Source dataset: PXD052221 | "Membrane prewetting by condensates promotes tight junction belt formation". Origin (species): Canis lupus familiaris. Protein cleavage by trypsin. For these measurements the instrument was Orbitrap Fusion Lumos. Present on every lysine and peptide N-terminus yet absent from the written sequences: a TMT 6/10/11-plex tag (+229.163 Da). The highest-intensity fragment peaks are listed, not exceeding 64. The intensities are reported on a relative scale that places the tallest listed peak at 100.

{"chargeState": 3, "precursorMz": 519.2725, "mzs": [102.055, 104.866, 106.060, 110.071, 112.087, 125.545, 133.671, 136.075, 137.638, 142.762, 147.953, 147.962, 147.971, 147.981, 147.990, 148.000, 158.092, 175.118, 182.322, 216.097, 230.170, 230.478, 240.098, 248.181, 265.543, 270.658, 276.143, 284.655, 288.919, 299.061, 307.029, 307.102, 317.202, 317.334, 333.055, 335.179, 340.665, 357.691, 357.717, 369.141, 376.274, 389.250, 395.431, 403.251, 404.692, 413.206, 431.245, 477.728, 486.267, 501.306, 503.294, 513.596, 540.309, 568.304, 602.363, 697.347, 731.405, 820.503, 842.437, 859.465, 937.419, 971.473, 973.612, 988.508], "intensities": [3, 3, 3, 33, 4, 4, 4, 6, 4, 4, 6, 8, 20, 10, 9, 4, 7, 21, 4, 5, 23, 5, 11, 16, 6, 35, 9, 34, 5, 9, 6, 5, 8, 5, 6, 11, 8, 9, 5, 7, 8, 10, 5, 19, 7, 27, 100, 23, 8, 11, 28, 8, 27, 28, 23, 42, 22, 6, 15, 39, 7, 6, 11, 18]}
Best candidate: SNHEQEVNTLR
Match confidence: secure, 99%
PTMs: only the fixed ones | Precursor error: +0.2 ppm | Intensity explained: 71% | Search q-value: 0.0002 | Measured neutral mass: 1554.796 Da | Stretches of unproven order: T9-L10
Peak assignments:
102.06 → E immonium
110.07 → H immonium
112.09 → R-NH3 immonium
158.09 → y1-NH3
175.12 → y1
216.10 → int NT
230.17 → cleaved tag
276.14 → b3-NH3++
284.66 → b3++
317.20 → b1
340.67 → b4-NH3++
357.69 → y6-NH3++
389.25 → y3
403.25 → a2
404.69 → b5-NH3++
413.21 → b5++
431.25 → b2
477.73 → b6++
486.27 → y4-NH3
503.29 → y4
513.60 → precursor-NH3+++
540.31 → a3
568.30 → b3
602.36 → y5
697.35 → b4
731.41 → y6
842.44 → y7-NH3
859.47 → y7
937.42 → b6-NH3
971.47 → y8-NH3
988.51 → y8